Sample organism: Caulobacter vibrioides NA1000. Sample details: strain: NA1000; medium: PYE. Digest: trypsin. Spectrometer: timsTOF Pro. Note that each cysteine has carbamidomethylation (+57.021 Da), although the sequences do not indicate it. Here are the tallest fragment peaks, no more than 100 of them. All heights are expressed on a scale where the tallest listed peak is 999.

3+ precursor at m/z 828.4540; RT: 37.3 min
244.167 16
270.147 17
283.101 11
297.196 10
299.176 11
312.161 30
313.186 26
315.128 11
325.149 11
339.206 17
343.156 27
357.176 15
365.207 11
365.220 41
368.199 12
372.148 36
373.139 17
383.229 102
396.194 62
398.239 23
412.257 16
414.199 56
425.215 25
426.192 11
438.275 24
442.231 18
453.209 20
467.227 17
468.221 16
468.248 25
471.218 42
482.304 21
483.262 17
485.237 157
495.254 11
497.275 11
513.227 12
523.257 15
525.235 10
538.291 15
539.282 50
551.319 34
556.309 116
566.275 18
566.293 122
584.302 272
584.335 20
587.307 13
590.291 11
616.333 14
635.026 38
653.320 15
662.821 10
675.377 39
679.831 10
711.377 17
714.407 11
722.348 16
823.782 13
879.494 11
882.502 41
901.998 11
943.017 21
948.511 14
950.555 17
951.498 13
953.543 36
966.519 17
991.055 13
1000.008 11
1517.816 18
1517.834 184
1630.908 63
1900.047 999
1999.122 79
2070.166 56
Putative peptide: GLGDAAVPATIPAPVEAAPAKAEAAPK
How sure: highly likely, 90%
PTMs: none; Theoretical neutral mass: 2482.3431 Da; Error: -1.2 ppm; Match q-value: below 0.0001; Protein match: Large ribosomal subunit protein bL21 (rplU, Q9ABB2); Residues: 128-154; Residues whose order the peaks leave open: G1-D4, A9-T10, P12-A13, P14-A17, P19-A20, K21-A25, P26-K27
Fragment annotation:
1900.047	y_20+
584.302	b_7+
1517.834	y_16+
485.237	b_6+
566.293	b_7-H2O+
556.309	a_7+
383.229	PATI internal
1999.122	y_21+
1630.908	y_17+
396.194	b_5-H2O+
2070.166	y_22+
414.199	b_5+
365.220	PAPV internal
882.502	y_9+
675.377	y_14++
953.543	y_10+
551.319	PATIPA internal
343.156	b_4+
468.248	PVEAA internal
966.519	b_11+
270.147	PAT internal
467.227	b_6-H2O+
244.167	y_2+
357.176	LGDA internal
948.511	b_11-H2O+
991.055	y_21-H2O++
315.128	GDAA internal
325.149	b_4-H2O+
901.998	y_19++
497.275	y_5-H2O+
714.407	y_7+